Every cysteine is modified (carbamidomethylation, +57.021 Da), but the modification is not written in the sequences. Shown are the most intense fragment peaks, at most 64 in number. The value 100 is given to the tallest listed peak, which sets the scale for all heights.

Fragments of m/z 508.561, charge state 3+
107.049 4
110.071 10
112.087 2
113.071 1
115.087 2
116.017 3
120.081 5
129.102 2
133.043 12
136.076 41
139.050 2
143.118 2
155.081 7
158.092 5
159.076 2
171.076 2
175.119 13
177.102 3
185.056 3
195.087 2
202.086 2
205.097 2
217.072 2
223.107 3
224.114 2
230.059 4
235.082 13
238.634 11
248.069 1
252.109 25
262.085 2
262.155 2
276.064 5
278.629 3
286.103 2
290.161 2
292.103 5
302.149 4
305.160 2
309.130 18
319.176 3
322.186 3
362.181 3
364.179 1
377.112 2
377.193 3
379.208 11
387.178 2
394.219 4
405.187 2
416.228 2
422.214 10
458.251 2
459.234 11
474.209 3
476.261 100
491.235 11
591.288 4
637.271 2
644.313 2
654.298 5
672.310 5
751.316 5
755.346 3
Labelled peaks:
m/z 110.071: immonium H
m/z 112.087: immonium R-NH3
m/z 120.081: immonium F
m/z 133.043: immonium C(cam)
m/z 136.076: immonium Y
m/z 155.081: internal PG
m/z 158.092: y1-NH3
m/z 175.119: y1
m/z 177.102: internal GF-CO
m/z 195.087: internal HG
m/z 205.097: internal GF
m/z 224.114: a2
m/z 235.082: b2-NH3
m/z 238.634: y4 2+
m/z 248.069: internal CD-CO
m/z 252.109: b2
m/z 262.085: internal TC
m/z 276.064: internal CD
m/z 292.103: b3-NH3
m/z 302.149: internal PGF
m/z 305.160: y2-NH3
m/z 309.130: b3
m/z 322.186: y2
m/z 362.181: y3-NH3
m/z 377.112: internal TCD
m/z 379.208: y3
m/z 387.178: b7 2+
m/z 394.219: a4
m/z 405.187: b4-NH3
m/z 422.214: b4
m/z 458.251: y4-H2O
m/z 459.234: y4-NH3
m/z 476.261: y4
m/z 491.235: b5-H2O
m/z 591.288: y5
m/z 644.313: a6
m/z 654.298: b6-H2O
m/z 672.310: b6
m/z 751.316: y6
m/z 755.346: b7-H2O
Candidate: NHGISYTCDPGFR
Estimated confidence: 0.99
Modified residues: only the fixed ones | Chemical formula: C65H94N20O21S | Monoisotopic mass: 1522.6623 Da | Peptide ends: one end was not made by the enzyme

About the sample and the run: The sample material stems from Mus musculus. The digesting enzyme was trypsin. Spectrometer: Q Exactive.